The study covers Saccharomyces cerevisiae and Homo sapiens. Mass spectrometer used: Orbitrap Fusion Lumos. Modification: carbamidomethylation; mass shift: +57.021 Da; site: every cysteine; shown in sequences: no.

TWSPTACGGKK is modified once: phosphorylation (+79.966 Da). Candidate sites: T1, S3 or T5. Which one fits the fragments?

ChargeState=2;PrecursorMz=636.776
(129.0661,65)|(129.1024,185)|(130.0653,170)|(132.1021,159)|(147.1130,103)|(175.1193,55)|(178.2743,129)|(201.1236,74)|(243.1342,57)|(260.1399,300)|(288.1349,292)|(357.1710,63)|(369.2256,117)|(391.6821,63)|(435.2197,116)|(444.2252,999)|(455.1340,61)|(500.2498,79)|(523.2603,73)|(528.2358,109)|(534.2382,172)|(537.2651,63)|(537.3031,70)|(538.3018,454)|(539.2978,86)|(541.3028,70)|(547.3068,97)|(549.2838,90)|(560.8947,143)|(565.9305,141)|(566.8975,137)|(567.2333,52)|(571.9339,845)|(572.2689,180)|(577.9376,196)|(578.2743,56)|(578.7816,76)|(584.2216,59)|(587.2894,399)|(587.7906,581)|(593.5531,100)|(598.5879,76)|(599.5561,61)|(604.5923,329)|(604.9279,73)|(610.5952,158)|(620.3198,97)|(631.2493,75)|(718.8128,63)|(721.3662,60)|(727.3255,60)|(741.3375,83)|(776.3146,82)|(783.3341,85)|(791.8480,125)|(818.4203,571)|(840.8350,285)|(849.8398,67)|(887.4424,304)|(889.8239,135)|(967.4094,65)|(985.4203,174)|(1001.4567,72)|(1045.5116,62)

Position of the modification: S3. Written out: TWS(ph)PTACGGKK. b2 at 288.1349 and y9 at 985.4203 will fit S3 but will not fit T1. ion(s): b3 at 455.1340, y7 at 721.3662 and y8 at 818.4203 | fits: S3 | does not fit: T5.

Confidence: firm
Interpreted peaks: 129.1024 y1-H2O | 147.1130 y1 | 260.1399 a2 | 288.1349 b2 | 444.2252 y9-H3PO4++ | 455.1340 b3 | 537.2651 y10-H3PO4++ | 549.2838 y5 | 587.7906 prec-H3PO4++ | 620.3198 y6 | 721.3662 y7 | 818.4203 y8 | 887.4424 y9-H3PO4 | 967.4094 y9-H2O | 985.4203 y9